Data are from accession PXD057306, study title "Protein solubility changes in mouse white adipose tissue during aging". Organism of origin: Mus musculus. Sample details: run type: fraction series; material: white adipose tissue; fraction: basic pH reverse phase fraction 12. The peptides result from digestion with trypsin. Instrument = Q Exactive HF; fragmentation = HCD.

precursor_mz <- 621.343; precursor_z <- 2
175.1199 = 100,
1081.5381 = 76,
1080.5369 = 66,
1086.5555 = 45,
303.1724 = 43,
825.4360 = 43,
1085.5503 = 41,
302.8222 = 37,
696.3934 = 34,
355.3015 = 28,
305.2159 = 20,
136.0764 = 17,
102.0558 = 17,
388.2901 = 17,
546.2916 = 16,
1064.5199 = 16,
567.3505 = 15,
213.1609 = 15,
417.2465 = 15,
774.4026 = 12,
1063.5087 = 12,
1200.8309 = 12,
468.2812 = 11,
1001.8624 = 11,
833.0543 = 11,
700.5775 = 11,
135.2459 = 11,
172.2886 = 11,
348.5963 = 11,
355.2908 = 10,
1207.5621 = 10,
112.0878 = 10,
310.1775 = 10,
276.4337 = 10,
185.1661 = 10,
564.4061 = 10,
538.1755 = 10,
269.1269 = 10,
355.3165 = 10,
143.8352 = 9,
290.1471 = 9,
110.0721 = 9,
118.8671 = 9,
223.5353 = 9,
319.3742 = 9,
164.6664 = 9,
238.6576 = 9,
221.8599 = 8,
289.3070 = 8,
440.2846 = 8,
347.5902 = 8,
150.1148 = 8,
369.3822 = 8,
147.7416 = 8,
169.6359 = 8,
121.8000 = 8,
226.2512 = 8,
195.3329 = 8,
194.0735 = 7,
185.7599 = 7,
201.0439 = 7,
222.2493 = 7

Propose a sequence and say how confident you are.
(+304.21)-YVEEIER (95%)

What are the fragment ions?
y1 at 175.1199, b4 at 825.4360, b3 at 696.3934, tag ion at 305.2159, imm Y at 136.0764, imm E at 102.0558, y4 at 546.2916, b2 at 567.3505, y3 at 417.2465, y6 at 774.4026, b1 at 468.2812, imm R-NH3 at 112.0878, a1 at 440.2846

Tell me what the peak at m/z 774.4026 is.
That peak, m/z 774.4026, is y6: the last 6 residues (VEEIER), charge 1+.

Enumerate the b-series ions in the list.
b1, b2, b3 and b4.

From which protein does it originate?
KN motif and ankyrin repeat domain-containing protein 3 (Kank3, Q9Z1P7), residues 50 to 56.

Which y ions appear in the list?
y1, y3, y4 and y6.